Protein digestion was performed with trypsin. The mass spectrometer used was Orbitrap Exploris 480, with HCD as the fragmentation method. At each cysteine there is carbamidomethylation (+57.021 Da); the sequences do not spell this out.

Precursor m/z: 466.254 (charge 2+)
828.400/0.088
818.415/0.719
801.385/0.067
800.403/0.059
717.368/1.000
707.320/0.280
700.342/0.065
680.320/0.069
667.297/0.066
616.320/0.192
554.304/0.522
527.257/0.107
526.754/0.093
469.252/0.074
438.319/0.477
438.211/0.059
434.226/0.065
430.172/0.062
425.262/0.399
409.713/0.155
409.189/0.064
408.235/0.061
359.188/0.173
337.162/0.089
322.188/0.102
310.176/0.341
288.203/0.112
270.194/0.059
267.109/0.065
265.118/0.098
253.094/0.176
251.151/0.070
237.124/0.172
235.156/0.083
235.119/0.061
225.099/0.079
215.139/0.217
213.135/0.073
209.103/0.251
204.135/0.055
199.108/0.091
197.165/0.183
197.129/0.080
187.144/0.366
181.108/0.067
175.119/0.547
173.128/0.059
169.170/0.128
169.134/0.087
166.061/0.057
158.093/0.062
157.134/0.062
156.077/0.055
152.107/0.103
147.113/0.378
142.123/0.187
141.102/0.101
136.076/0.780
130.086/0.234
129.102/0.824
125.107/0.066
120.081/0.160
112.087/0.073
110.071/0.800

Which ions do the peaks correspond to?
ion	m/z
y_1	175.12
y_2	288.20
y_3	425.26
y_4	554.30
y_5	717.37
y_5^2	359.19
y_6	818.42
y_6^2	409.71
b_2	215.14
y_1-NH3	158.09
y_2-H2O	270.19
y_3-NH3	408.24
y_5-NH3	700.34
y_6-H2O	800.40
y_6-NH3	801.39
b_2-H2O	197.13
a_2	187.14
internal-TY-CO	237.12
internal-HL	251.15
internal-TY	265.12
internal-EH	267.11
internal-YEH	430.17
Imm-H	110.07
Imm-R-NH3	112.09
Imm-Y	136.08

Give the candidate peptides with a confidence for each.
LTYEHLR
Certainty: 0.99
Alternatives: none

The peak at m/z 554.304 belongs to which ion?
Peak m/z 554.304 -> y_4: the last 4 residues (EHLR), charge 1+.

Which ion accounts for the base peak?
The peak at m/z 717.368 is y_5: the last 5 residues (YEHLR), charge 1+.